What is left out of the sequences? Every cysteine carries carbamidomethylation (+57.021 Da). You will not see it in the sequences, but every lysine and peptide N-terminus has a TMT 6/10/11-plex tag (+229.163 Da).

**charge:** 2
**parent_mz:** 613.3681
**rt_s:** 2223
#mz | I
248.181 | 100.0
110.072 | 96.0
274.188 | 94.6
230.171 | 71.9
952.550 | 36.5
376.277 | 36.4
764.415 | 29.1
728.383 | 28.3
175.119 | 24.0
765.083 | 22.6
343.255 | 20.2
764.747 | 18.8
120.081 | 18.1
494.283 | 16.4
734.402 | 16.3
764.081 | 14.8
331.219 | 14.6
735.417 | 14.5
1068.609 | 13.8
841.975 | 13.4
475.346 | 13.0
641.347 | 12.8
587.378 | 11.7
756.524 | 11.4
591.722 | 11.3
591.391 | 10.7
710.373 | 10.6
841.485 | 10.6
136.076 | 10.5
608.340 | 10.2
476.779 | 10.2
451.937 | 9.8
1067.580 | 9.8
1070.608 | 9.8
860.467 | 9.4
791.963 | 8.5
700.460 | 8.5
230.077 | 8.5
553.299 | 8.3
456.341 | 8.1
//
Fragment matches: 110.072 immonium H, 175.119 y1, 230.171 cleaved tag, 274.188 y2, 343.255 b1, 456.341 b2, 476.779 b6++, 587.378 b3, 700.460 b4, 952.550 b6
Suggested sequence: LIMLHDVR
How sure: almost certain, 99%
Alternative assignments: none found
Modified residues: only the fixed ones; Chemical formula: C52[13C]4H97N14[15N]O13S; Share of listed intensity explained: 42%; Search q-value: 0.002; Protein's organism: Rattus norvegicus; Observed mass: 1224.722 Da; Residues the ladder does not order: H5-D6

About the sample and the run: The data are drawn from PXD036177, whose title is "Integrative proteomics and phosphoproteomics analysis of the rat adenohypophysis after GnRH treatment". Organism of origin: Rattus norvegicus. Recorded for this sample: material: adenohypophysis; multiplexed conditions: negative control and GnRH (gonadorelin) treated. Proteins were proteolysed with trypsin. The mass spectrometer used was Q Exactive HF, with HCD as the fragmentation method.